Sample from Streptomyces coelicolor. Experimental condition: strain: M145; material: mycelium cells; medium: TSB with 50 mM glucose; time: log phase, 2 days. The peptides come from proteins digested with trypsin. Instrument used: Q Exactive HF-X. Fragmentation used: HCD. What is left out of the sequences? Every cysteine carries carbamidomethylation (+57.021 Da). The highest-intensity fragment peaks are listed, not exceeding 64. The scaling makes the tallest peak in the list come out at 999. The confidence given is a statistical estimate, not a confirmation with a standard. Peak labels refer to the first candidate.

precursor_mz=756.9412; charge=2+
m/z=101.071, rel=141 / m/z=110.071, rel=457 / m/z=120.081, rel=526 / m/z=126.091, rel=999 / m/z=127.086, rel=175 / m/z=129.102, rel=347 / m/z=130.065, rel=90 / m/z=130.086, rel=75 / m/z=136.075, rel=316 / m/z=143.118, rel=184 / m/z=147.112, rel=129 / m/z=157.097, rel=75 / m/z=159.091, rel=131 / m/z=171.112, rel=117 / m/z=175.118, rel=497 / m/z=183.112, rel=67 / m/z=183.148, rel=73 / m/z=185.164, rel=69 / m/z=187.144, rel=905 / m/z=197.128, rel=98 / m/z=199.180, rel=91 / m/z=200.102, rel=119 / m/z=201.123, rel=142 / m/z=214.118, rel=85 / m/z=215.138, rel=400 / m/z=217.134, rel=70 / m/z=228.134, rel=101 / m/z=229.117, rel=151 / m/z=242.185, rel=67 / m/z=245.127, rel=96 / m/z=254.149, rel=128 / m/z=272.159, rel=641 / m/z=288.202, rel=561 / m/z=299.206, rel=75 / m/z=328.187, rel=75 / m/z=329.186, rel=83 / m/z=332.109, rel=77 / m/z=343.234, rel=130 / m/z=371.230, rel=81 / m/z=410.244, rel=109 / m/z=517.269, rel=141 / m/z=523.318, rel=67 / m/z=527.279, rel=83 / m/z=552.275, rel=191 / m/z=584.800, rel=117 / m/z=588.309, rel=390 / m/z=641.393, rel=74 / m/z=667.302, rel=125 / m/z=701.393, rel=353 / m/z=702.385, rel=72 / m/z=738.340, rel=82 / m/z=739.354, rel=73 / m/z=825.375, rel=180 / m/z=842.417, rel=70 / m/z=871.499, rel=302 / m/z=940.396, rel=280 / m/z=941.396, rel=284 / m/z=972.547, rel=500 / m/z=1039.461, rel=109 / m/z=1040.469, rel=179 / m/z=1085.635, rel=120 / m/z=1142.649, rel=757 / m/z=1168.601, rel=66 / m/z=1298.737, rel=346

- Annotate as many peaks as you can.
  175.118 y1 | 288.202 y2 | 517.269 y4 | 588.309 y5 | 701.393 y6 | 871.499 y7 | 972.547 y8 | 1085.635 y9 | 1142.649 y10 | 1298.737 y12 | 215.138 b2 | 272.159 b3 | 371.230 b4 | 197.128 b2-H2O | 254.149 b3-H2O | 410.244 b5-H2O | 523.318 b6-H2O | 187.144 a2 | 343.234 a4 | 129.102 internal GV-CO | 157.097 internal GV | 171.112 internal IG | 201.123 internal DL-CO | 214.118 internal GVG | 229.117 internal DL | 126.091 K(ac)-NH3 immonium | 143.118 K(ac) immonium

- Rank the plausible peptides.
  TIGVGLTK[+42.0106]IANDLR
Probability correct: 0.99
Alternatives: none found

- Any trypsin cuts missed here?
  Count: 0.